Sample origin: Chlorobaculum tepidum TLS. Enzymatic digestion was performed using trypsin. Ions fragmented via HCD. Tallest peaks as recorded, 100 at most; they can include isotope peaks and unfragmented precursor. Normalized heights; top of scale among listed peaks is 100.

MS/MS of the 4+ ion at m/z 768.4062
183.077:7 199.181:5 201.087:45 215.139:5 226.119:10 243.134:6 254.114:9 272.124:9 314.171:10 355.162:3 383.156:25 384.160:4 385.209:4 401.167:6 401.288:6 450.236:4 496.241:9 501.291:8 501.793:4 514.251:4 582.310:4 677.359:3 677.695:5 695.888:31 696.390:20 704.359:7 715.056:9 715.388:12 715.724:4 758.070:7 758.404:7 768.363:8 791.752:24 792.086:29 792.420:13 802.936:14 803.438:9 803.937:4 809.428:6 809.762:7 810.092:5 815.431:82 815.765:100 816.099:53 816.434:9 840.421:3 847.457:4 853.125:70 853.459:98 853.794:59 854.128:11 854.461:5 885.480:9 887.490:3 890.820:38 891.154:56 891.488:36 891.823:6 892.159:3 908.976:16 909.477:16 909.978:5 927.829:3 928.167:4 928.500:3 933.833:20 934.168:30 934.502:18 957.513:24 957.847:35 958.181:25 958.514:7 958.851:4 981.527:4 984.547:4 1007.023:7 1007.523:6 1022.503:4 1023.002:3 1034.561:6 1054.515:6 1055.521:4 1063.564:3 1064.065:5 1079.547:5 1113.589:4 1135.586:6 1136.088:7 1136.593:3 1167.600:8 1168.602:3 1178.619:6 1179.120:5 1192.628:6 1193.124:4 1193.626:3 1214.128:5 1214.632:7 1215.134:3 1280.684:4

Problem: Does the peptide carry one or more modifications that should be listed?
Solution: None to report.

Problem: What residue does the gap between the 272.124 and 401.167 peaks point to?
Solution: The gap comes to 129.043. The residue that fits is glutamate (E), residue mass 129.043.

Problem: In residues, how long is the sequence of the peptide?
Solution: 27 residues.

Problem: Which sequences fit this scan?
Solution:
* EAAELIATEIGRPDVDLFEVSREELLR - 0.99

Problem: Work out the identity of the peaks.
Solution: y_3+ (401.288) | y_8++ (501.291) | y_11++ (695.888) | y_13++ (802.936) | y_15++ (908.976) | y_17+++ (677.359) | y_18+++ (715.056) | y_19+++ (758.070) | y_20+++ (791.752) | y_21+++ (815.431) | y_22+++ (853.125) | y_23+++ (890.820) | y_24+++ (933.833) | y_25+++ (957.513) | b_2+ (201.087) | b_3+ (272.124) | b_4+ (401.167) | b_5+ (514.251) | y_7-NH3+ (885.480) | y_8-NH3+ (984.547) | y_9-NH3+ (1113.589) | y_17-NH3++ (1007.023) | y_18-NH3++ (1063.564) | y_20-NH3++ (1178.619) | y_21-NH3++ (1214.128) | b_2-H2O+ (183.077) | b_3-H2O+ (254.114) | b_4-H2O+ (383.156) | b_5-H2O+ (496.241) | int EL-CO (215.139) | int EL (243.134) | int AEL (314.171) | int AAEL (385.209) | b_4-H2O+ 13C (384.160) | y_8++ 13C (501.793) | y_17+++ 13C (677.695) | y_11++ 13C (696.390) | y_18+++ 13C (715.388) | y_18+++ 13C2 (715.724) | y_19+++ 13C (758.404) | y_20+++ 13C (792.086) | y_20+++ 13C2 (792.420) | y_13++ 13C (803.438) | y_13++ 13C2 (803.937) | y_21+++ 13C (815.765) | y_21+++ 13C2 (816.099) | y_21+++ 13C3 (816.434) | y_22+++ 13C (853.459) | y_22+++ 13C2 (853.794) | y_22+++ 13C3 (854.128) | y_23+++ 13C (891.154) | y_23+++ 13C2 (891.488) | y_23+++ 13C3 (891.823) | y_15++ 13C (909.477) | y_15++ 13C2 (909.978) | y_24+++ 13C (934.168) | y_24+++ 13C2 (934.502) | y_25+++ 13C (957.847) | y_25+++ 13C2 (958.181) | y_25+++ 13C3 (958.514) | y_17-NH3++ 13C (1007.523) | y_18-NH3++ 13C (1064.065) | y_20-NH3++ 13C (1179.120) | y_21-NH3++ 13C (1214.632) | y_21-NH3++ 13C2 (1215.134)

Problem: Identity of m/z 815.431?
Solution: The signal at m/z 815.431 is annotated y_21+++: the last 21 residues (ATEIGRPDVDLFEVSREELLR), charge 3+.